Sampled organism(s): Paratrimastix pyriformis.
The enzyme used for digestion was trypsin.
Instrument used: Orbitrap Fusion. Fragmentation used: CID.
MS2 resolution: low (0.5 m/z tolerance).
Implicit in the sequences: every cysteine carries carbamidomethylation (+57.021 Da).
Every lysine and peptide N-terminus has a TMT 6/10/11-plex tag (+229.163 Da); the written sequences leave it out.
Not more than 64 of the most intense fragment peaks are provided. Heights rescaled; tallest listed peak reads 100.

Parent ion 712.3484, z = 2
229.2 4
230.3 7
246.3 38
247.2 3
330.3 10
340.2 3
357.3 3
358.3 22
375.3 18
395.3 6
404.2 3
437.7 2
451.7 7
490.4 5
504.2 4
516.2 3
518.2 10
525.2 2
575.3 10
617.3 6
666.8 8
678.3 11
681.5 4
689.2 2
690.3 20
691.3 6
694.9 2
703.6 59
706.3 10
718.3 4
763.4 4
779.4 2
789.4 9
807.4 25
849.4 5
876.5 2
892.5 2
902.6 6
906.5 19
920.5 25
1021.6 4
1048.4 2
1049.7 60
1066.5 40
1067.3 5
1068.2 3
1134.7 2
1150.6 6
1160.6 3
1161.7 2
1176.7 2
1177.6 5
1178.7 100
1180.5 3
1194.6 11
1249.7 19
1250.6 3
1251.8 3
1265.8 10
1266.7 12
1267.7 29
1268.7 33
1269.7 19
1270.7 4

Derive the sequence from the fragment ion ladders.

At charge 2+, a precursor m/z of 712.3484 gives a neutral mass of 1422.682 Da.

Take water plus a proton (19.018) as the start and read the y series from the C-terminus:
y2 246.3: +227.3 = a gap that fits A + R, or L/I + N, or Q + V (order open)
y3 375.3: +129.0 = E
y4 504.2: +128.9 = E
y5 617.3: +113.1 = L/I
y6 718.3: +101.0 = T
y7 849.4: +131.1 = M
y8 906.5: +57.1 = G
y9 1066.5: +160.0 = C(+57.02)
Difference between MH+ and the last y ion: 357.2 = Q with the terminal +229.16

b ladder, starting at 1.007 for a proton, read from the N-terminus:
b1 358.3: +357.3 = Q with the terminal +229.16
b2 518.2: +159.9 = C(+57.02)
b3 575.3: +57.1 = G
b4 706.3: +131.0 = M
b5 807.4: +101.1 = T
b6 920.5: +113.1 = L/I
b7 1049.7: +129.2 = E
b8 1178.7: +129.0 = E
b9 1249.7: +71.0 = A
The whole peptide (MH+ - H2O) lies 156.0 above the last b ion, matching R

QCGMTLEEAR, calculated mass 1422.680 Da, is the peptide that was matched. Note that the steps do not separate L from I.

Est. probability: 0.99
Ion assignments:
1178.7 → b8
1049.7 → b7
703.6 → prec-H2O^2
1066.5 → y9
246.3 → y2
807.4 → b5
920.5 → b6
358.3 → b1
1249.7 → b9
906.5 → y8
375.3 → y3
678.3 → a4
330.3 → a1
706.3 → b4
518.2 → b2
575.3 → b3
789.4 → b5-H2O
902.6 → b6-H2O
1150.6 → a8
617.3 → y5
849.4 → y7
490.4 → a2
718.3 → y6
1021.6 → a7
504.2 → y4
229.2 → y2-NH3
1250.6 → b9 13C
357.3 → y3-H2O
1160.6 → b8-H2O
892.5 → a6
779.4 → a5
1048.4 → y9-H2O